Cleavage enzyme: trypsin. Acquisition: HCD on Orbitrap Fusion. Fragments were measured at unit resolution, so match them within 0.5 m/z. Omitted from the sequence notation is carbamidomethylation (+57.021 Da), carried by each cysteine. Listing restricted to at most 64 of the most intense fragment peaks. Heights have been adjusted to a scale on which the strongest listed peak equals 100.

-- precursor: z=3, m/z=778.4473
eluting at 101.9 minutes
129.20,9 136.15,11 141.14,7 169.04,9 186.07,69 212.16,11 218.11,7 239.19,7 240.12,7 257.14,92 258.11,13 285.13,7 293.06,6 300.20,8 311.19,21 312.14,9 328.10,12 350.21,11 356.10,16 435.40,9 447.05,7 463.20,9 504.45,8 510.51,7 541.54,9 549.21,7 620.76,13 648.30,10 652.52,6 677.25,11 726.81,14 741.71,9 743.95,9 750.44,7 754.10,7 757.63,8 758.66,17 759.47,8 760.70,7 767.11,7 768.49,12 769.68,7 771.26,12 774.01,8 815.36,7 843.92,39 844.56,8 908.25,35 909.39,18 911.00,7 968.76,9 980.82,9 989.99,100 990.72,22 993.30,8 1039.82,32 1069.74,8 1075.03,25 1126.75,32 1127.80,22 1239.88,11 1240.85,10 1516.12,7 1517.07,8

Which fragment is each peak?
129.20 -> y1-H2O or b3++ | 136.15 -> immonium Y | 169.04 -> b2-NH3 | 186.07 -> b2 | 218.11 -> y2 | 239.19 -> b3-H2O | 240.12 -> b3-NH3 | 257.14 -> b3 | 356.10 -> b4 | 541.54 -> y5 | 620.76 -> y12++ | 648.30 -> b6 | 677.25 -> y13++ or a7 | 726.81 -> b14++ | 758.66 -> y14++ | 768.49 -> y7 | 769.68 -> y7 13C | 815.36 -> y15++ | 843.92 -> y16++ | 908.25 -> y17++ | 968.76 -> y9 | 980.82 -> y18-H2O++ | 989.99 -> y18++ | 1069.74 -> y10 | 1075.03 -> y20++ | 1126.75 -> y11 | 1127.80 -> y11 13C | 1239.88 -> y12 | 1240.85 -> y12 13C | 1516.12 -> y14 | 1517.07 -> y14 13C

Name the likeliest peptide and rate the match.
1) ANAVYEGIYLLGTSIARPLIAK	confident

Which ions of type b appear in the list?
b2, b3, b4, b6 and b14.

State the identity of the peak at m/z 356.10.
m/z 356.10 corresponds to b4, i.e. the first 4 residues (ANAV), charge 1+.